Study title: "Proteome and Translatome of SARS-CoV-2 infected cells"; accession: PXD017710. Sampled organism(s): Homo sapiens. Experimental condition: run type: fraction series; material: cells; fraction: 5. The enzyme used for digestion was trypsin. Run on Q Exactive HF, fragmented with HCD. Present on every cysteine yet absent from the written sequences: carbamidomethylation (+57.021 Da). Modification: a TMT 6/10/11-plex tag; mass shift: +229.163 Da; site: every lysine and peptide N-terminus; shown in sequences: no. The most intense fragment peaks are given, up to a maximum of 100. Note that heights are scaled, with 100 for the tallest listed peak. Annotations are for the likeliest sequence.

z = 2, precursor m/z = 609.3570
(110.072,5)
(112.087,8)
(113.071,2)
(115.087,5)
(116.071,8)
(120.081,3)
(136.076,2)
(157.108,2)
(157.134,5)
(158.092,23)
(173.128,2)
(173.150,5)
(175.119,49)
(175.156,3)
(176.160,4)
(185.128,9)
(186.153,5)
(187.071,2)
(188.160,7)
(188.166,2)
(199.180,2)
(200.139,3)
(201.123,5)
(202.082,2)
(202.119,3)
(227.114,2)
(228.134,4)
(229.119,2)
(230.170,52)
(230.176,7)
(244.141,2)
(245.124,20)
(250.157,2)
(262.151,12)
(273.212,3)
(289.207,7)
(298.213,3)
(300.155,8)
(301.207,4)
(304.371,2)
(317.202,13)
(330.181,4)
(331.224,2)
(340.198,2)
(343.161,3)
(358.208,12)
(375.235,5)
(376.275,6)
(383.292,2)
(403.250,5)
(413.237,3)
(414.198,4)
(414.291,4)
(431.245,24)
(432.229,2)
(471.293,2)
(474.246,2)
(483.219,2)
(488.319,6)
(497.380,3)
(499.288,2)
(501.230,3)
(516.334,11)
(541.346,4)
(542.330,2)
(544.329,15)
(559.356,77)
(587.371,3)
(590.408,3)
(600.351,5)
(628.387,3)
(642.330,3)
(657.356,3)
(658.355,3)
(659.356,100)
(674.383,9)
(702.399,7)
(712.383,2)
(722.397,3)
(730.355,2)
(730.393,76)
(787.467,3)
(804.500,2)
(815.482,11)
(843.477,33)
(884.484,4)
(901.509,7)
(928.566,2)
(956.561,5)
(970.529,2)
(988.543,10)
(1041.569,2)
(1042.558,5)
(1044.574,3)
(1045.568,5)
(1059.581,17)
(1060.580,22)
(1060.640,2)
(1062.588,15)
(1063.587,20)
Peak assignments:
m/z 175.119: y1 +R
m/z 262.151: y2 +S
m/z 375.235: y3 +L
m/z 488.319: y4 +L
m/z 559.356: y5 +A
m/z 674.383: y6 +D
m/z 787.467: y7 +I
m/z 901.509: y8 +N
m/z 317.202: b1 +S
m/z 431.245: b2 +N
m/z 544.329: b3 +I
m/z 659.356: b4 +D
m/z 730.393: b5 +A
m/z 843.477: b6 +L
m/z 956.561: b7 +L
m/z 157.108: y1-18
m/z 158.092: y1-17
m/z 244.141: y2-18
m/z 245.124: y2-17
m/z 358.208: y3-17
m/z 471.293: y4-17
m/z 541.346: y5-18
m/z 542.330: y5-17
m/z 657.356: y6-17
m/z 884.484: y8-17
m/z 413.237: b2-18
m/z 642.330: b4-17
m/z 712.383: b5-18
m/z 289.207: a1
m/z 403.250: a2
m/z 516.334: a3
m/z 702.399: a5
m/z 815.482: a6
m/z 928.566: a7
m/z 600.351: parent-18(2+)
m/z 157.134: internal AL-28
m/z 173.128: internal LS-28
m/z 185.128: internal AL
m/z 187.071: internal DA
m/z 200.139: internal NI-28
m/z 201.123: internal LS
m/z 228.134: internal NI
m/z 229.119: internal ID
m/z 298.213: internal ALL
m/z 300.155: internal IDA
m/z 343.161: internal NID
m/z 414.198: internal NIDA
m/z 112.087: immonium R-17
m/z 230.170: cleaved tag
First choice: SNIDALLSR
Estimated confidence: secure
Modified residues: only the fixed ones
Chemical formula: C49[13C]4H93N14[15N]O17
Calculated mass: 1216.6978 Da
Precursor mass error: +1.3 ppm
Explained intensity: 74%
Cleavages seen: 8 of 8
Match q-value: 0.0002
Taxon: Homo sapiens
Measured neutral mass: 1216.699 Da
Residues whose order the peaks leave open: none